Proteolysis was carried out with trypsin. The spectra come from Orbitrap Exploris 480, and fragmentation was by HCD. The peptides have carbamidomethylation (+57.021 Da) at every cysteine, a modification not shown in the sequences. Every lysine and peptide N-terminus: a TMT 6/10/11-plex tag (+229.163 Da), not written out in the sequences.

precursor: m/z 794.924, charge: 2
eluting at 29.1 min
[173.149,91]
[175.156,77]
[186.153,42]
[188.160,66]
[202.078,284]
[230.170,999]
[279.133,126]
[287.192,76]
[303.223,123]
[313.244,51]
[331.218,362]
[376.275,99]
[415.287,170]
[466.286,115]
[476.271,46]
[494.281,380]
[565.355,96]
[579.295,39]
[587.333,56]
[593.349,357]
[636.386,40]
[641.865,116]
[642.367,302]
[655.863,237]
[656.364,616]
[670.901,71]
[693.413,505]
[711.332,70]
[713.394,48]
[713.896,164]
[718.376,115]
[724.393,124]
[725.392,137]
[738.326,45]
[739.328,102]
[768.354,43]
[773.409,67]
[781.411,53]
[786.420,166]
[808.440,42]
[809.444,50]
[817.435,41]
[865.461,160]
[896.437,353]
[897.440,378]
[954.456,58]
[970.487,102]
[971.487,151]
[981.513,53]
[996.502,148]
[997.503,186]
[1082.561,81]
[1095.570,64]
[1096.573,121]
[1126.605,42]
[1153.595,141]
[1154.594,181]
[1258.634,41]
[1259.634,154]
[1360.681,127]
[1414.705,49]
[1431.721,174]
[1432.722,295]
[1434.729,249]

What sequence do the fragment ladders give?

Precursor: m/z 794.924; charge: 2+; neutral mass: 1587.833 Da.

y series from the C-terminal end, starting value H2O + H+ (19.018):
y2 279.133: +260.115 = tentatively L/I + M(+15.99), or P + Y, order unknown
y3 636.386: +357.253 = K(+229.16)
y4 693.413: +57.027 = G
y5 808.440: +115.027 = D
y6 865.461: +57.021 = G
y7 996.502: +131.041 = M
y8 1095.570: +99.068 = V
y9 1258.634: +163.064 = Y
Interval from the last y ion to the full peptide (MH+): 330.21 = T with the terminal +229.16

The b-ion series, read from the N-terminus, with a start of 1.007 (one proton):
b1 331.218: +330.211 = T with the terminal +229.16
b2 494.281: +163.063 = Y
b3 593.349: +99.068 = V
b4 724.393: +131.044 = M
b5 781.411: +57.018 = G
b6 896.437: +115.026 = D

Result: TYVMGDGK[260.115], incomplete where a mass is shown.

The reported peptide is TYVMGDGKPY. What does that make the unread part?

260.115: PY, 260.116 by calculation
The peptide's calculated mass is 1587.837 Da.

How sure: secure
Assignments:
tag ion 230.170
y4 693.413
b2 494.281
b6 13C 897.440
b1 331.218
b3 593.349
b6 896.437
b8^2 655.863
y7 13C 997.503
p-NH3^2 786.420
y6 865.461
y7 996.502
y2 279.133
b4 724.393
a1 303.223
a2 466.286
a3 565.355
y8 1095.570
int(GDGK) 587.333
b5 781.411
b2-H2O 476.271
y5 808.440
y9 1258.634
y3 636.386